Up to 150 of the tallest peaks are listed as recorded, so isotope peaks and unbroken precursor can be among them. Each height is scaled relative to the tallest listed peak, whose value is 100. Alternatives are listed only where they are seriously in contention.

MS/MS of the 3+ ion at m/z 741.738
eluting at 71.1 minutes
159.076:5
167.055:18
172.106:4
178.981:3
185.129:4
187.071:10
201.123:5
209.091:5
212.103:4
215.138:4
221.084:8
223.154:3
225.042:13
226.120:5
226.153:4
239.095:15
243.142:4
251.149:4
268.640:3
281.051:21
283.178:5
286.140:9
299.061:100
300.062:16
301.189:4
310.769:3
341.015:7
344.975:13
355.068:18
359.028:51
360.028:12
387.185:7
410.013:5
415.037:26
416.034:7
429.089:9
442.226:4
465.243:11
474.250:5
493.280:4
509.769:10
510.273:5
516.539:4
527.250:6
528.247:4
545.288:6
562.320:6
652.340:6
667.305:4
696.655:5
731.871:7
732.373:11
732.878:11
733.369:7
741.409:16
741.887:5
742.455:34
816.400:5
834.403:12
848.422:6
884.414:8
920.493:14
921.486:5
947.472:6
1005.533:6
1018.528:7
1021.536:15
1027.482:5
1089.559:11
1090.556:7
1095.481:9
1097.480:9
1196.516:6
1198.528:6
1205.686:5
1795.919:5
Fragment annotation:
562.320: y5
920.493: y9
1021.536: y10 +T
1205.686: y12 +AL
834.403: b8
474.250: b9(2+) +L
1018.528: b10 +A
509.769: b10(2+)
1089.559: b11 +A
545.288: b11(2+)
652.340: b13(2+) +LT
816.400: b8-18
465.243: b9-18(2+)
510.273: b10(2+) M+1
1090.556: b11 M+1
Matches:
1. YRASPSATLAALTGSTISNTLK | fairly high, 90%
PTMs: none
Calculated monoisotopic mass: 2222.1907 Da
Explained intensity: 17%
Backbone bonds with an ion: 7 of 21
Protein: HECT domain E3 ubiquitin protein ligase 4 (Hectd4, E9Q2E4)
Protein positions: 487-508
Species: Mus musculus
Measured neutral mass: 2222.192 Da

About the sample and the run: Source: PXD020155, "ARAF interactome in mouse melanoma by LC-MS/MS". Origin (species): Mus musculus. Recorded for this sample: strain: NRAS-mutated mouse melanoma cells; material: cultured melanoma cells; medium: HAM F-12 with 10% fetal bovine serum; extract: anti-ARAF immunoprecipitation, on-bead tryptic digest. Proteins were cut into peptides with trypsin. Fragment spectra were generated by HCD and measured on Q Exactive HF-X.